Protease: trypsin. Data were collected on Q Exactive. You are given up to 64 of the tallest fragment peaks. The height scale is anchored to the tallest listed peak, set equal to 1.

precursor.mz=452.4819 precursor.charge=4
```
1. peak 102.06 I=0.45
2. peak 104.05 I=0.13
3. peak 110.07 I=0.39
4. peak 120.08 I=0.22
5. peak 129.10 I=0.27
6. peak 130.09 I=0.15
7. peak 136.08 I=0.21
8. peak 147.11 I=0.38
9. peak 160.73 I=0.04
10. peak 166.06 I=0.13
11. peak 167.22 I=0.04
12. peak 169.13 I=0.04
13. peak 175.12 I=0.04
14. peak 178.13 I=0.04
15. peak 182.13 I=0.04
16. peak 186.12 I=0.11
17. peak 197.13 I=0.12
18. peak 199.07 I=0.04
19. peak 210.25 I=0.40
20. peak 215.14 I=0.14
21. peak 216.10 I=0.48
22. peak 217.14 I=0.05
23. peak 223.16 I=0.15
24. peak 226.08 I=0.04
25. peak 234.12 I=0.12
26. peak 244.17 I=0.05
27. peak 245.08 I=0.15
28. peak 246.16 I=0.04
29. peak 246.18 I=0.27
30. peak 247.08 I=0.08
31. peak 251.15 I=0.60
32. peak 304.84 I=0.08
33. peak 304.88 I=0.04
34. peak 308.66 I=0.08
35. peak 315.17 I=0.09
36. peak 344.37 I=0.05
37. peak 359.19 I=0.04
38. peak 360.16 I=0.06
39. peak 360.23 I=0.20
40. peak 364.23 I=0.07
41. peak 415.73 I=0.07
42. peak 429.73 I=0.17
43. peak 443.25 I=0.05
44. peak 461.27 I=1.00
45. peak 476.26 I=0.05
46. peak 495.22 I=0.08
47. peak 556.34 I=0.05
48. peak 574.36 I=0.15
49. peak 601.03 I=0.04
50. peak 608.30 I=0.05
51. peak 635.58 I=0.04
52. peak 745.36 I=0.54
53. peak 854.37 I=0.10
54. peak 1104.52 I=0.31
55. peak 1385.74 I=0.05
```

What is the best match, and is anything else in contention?
LHIDHELMDELTNVK
Estimated probability: 0.99
Alternatives: none

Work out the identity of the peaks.
102.06: imm(E)
104.05: imm(M)
110.07: imm(H)
129.10: y1-18
130.09: y1-17
147.11: y1
197.13: internal-LT-18
215.14: internal-LT
216.10: internal-TN
223.16: a2
245.08: internal-DE
246.18: y2
247.08: internal-MD
251.15: b2
308.66: b5^2+
315.17: internal-TNV
360.16: internal-LMD
360.23: y3
364.23: b3
429.73: b7^2+
461.27: y4
495.22: internal-IDHE
556.34: y5-18
574.36: y5
745.36: b6
1104.52: b9

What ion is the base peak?
The peak at m/z 461.27 belongs to y4, i.e. the last 4 residues (TNVK), charge 1+.

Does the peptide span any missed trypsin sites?
No site was missed.

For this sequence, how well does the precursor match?
The m/z should be 452.4818 in theory, so the error is +0.2 ppm.